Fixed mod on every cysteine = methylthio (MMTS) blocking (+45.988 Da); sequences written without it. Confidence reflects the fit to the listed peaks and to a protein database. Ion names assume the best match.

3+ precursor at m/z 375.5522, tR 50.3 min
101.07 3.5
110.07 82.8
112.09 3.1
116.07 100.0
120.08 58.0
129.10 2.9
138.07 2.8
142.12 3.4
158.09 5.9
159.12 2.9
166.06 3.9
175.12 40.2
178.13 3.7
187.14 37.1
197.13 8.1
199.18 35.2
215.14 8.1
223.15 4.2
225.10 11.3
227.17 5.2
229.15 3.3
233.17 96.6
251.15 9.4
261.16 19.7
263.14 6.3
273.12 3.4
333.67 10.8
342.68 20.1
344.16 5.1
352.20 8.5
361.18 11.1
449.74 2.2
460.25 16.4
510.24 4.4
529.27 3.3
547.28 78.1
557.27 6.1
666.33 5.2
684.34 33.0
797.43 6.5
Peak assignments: 175.12 is y1, 361.18 is y3, 460.25 is y4, 547.28 is y5, 684.34 is y6, 342.68 is y6^2, 797.43 is y7, 449.74 is y8^2, 227.17 is b2, 273.12 is y2-17, 344.16 is y3-17, 529.27 is y5-18, 666.33 is y6-18, 333.67 is y6-18^2, 199.18 is a2, 215.14 is int(LT), 223.15 is int(LH-28), 225.10 is int(HS), 251.15 is int(LH), 352.20 is int(TLH), 110.07 is imm H
Suggested sequence: LLTLHSVADR
How sure: 0.99
Formula: C49H85N15O15; Monoisotopic mass: 1123.6350 Da; Intensity explained: 52%; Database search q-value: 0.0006; Residues whose order the peaks leave open: A8-D9

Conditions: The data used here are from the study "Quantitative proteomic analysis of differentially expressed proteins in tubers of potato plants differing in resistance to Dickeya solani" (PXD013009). Biological source: Solanum tuberosum. Conditions of this sample: material: tuber tissue. Protease used: trypsin. The experiment used Q Exactive as its mass spectrometer.